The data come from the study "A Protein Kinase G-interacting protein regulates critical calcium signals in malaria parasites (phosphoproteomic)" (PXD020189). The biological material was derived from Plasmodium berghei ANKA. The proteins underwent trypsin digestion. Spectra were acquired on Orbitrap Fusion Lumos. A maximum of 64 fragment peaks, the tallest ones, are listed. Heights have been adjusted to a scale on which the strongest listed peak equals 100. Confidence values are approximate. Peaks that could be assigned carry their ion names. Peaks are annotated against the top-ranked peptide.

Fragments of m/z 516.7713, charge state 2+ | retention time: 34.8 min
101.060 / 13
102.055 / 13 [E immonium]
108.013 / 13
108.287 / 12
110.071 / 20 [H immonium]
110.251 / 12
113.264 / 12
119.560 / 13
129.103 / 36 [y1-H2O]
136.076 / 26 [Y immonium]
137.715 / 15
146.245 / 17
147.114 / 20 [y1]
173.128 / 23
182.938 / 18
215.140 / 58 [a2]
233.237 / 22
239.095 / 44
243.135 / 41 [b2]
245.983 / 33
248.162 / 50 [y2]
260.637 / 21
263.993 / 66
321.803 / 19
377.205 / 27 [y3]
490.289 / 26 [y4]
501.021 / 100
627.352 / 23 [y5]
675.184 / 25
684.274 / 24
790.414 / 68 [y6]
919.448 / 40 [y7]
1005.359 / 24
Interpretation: IEYHLETK
Estimated probability: 0.99
PTMs: none
Formula: C47H73N11O15
Theoretical neutral mass: 1031.5288 Da
Share of listed intensity explained: 46%
Bonds covered: 7 of 7
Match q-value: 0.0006
Taxon: Plasmodium berghei
Neutral mass: 1031.528 Da
Residues whose order the peaks leave open: none